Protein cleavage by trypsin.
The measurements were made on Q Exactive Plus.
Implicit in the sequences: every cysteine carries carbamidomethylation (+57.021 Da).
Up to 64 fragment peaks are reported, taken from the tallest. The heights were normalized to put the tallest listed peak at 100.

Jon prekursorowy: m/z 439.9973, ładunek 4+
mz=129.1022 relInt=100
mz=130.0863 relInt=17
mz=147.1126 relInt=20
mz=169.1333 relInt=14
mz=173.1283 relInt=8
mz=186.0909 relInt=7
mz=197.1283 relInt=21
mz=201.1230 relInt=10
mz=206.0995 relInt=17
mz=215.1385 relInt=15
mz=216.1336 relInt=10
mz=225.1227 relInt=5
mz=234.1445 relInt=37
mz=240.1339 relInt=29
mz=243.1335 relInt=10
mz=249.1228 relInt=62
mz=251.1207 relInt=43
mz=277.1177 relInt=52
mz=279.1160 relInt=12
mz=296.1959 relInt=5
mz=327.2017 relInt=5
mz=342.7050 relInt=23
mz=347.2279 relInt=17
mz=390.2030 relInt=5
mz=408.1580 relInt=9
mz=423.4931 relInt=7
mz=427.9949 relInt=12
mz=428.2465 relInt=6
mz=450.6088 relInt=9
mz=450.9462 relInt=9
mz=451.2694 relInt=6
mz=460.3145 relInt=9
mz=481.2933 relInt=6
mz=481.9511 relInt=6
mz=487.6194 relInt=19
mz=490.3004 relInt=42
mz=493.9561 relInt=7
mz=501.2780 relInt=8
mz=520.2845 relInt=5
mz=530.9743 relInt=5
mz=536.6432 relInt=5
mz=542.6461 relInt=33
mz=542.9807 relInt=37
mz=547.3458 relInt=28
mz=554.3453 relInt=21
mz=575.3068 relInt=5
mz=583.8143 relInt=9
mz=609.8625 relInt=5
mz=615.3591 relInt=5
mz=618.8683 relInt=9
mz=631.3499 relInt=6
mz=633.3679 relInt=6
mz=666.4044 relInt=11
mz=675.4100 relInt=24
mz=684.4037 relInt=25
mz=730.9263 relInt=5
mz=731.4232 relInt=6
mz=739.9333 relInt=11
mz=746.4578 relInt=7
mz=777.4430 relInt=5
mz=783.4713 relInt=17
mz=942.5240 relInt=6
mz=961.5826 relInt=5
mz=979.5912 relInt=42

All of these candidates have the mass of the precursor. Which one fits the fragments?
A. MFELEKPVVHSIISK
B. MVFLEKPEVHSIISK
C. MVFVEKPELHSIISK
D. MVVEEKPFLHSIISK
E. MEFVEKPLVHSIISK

Which one? A, MFELEKPVVHSIISK. Matched b and y ions per candidate: 19 for A, 9 for B, 8 for C, 8 for D and 12 for E.

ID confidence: 99%
Identified fragments: 129.1022 [y1-H2O], 130.0863 [y1-NH3], 147.1126 [y1], 169.1333 [int(PV-CO)], 173.1283 [int(SI-CO)], 197.1283 [int(PV)], 201.1230 [int(SI)], 215.1385 [int(EL-CO)], 216.1336 [y2-H2O], 225.1227 [int(EL-H2O)], 234.1445 [y2], 243.1335 [int(EL)], 249.1228 [int(FE-CO)], 251.1207 [a2], 277.1177 [int(FE)], 279.1160 [b2], 296.1959 [int(PVV)], 327.2017 [y9^3], 342.7050 [y6^2], 347.2279 [y3], 390.2030 [int(FEL)], 408.1580 [b3], 450.6088 [y12^3], 450.9462 [y12^3 isotope], 451.2694 [int(HSII)], 460.3145 [y4], 481.2933 [y9-H2O^2], 490.3004 [y9^2], 520.2845 [int(PVVHS)], 542.6461 [y14^3], 542.9807 [y14^3 isotope], 547.3458 [y5], 554.3453 [y10^2], 609.8625 [y11-H2O^2], 618.8683 [y11^2], 633.3679 [int(PVVHSI)], 675.4100 [y12^2], 684.4037 [y6], 730.9263 [y13-H2O^2], 731.4232 [y13-NH3^2], 739.9333 [y13^2], 783.4713 [y7], 961.5826 [y9-H2O], 979.5912 [y9]